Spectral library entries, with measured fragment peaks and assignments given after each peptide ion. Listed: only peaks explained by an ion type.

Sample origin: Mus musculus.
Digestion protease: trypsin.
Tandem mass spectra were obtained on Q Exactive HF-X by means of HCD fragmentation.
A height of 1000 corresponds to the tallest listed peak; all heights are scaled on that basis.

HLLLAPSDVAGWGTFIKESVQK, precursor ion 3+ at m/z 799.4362
BEGIN PEAKS
223.156 <673> "a(2)"
251.150 <1000> "b(2)"
300.120 <218> "int. PSD"
346.224 <268> "b(3)-H2O"
364.236 <284> "b(3)"
399.192 <117> "int. PSDV"
461.274 <120> "y(4)"
477.319 <219> "b(4)"
548.358 <615> "b(5)"
590.316 <156> "y(5)"
690.373 <154> "y(12)²⁺"
718.414 <262> "y(6)"
847.470 <479> "b(8)"
924.980 <514> "y(17)²⁺"
960.497 <294> "y(18)²⁺"
1074.589 <449> "b(11)"
1136.637 <455> "y(10)"
1260.687 <90> "b(12)"
1322.726 <100> "y(11)"
1379.733 <261> "y(12)"
1450.776 <174> "y(13)"
1451.769 <183> "y(13) isotope"
1848.966 <60> "y(17)"
END PEAKS
How sure: 99%

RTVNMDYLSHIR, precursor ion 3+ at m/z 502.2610
BEGIN PEAKS
136.076 <1000> "immonium Y"
175.119 <460> "y(1)"
471.267 <154> "b(4)"
512.293 <254> "y(4)"
625.385 <125> "y(5)"
717.333 <213> "b(6)"
788.451 <59> "y(6)"
880.393 <71> "b(7)"
903.462 <38> "y(7)"
END PEAKS
How sure: 99%

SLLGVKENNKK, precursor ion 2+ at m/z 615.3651
BEGIN PEAKS
86.097 <118> "immonium L/I"
129.102 <1000> "y(1)-H2O"
147.113 <119> "y(1)"
173.129 <224> "a(2)"
201.124 <217> "b(2)"
371.229 <64> "b(4)"
458.764 <51> "y(8)²⁺"
515.308 <120> "y(9)²⁺"
760.435 <80> "y(6)"
916.515 <135> "y(8)"
955.517 <25> "b(9)"
1029.607 <46> "y(9)"
END PEAKS
How sure: 99%